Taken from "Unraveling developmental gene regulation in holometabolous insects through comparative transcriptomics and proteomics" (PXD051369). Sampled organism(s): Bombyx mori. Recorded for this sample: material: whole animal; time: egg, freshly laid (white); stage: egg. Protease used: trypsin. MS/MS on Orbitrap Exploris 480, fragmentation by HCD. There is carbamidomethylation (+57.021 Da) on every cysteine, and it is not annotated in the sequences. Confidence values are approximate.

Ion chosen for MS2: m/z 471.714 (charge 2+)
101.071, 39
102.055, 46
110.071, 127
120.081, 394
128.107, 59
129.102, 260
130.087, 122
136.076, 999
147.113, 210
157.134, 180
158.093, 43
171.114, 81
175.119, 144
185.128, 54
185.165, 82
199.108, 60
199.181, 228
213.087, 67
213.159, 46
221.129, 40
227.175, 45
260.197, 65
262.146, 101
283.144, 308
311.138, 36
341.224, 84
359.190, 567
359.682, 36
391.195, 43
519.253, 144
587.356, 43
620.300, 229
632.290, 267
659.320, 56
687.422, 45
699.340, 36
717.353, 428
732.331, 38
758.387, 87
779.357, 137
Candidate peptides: {"YFGTDPDK": "fairly high"}
PTMs: none | Formula: C43H59N9O15 | Theoretical neutral mass: 941.4131 Da | Share of listed intensity explained: 55% | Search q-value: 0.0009 | Protein's organism: Bombyx mori | Measured neutral mass: 941.413 Da | Order taken from the database: G3-D5, P6-D7
Fragment assignments:
101.071, 39 <n/a>
102.055, 46 <n/a>
110.071, 127 <n/a>
120.081, 394 <imm(F)>
128.107, 59 <n/a>
129.102, 260 <y1-H2O>
130.087, 122 <y1-NH3>
136.076, 999 <imm(Y)>
147.113, 210 <y1>
157.134, 180 <n/a>
158.093, 43 <n/a>
171.114, 81 <n/a>
175.119, 144 <n/a>
185.128, 54 <n/a>
185.165, 82 <n/a>
199.108, 60 <n/a>
199.181, 228 <n/a>
213.087, 67 <DP internal>
213.159, 46 <n/a>
221.129, 40 <n/a>
227.175, 45 <n/a>
260.197, 65 <n/a>
262.146, 101 <n/a>
283.144, 308 <a2>
311.138, 36 <b2>
341.224, 84 <n/a>
359.190, 567 <y3>
359.682, 36 <n/a>
391.195, 43 <n/a>
519.253, 144 <n/a>
587.356, 43 <n/a>
620.300, 229 <n/a>
632.290, 267 <y6>
659.320, 56 <n/a>
687.422, 45 <n/a>
699.340, 36 <n/a>
717.353, 428 <n/a>
732.331, 38 <n/a>
758.387, 87 <n/a>
779.357, 137 <y7>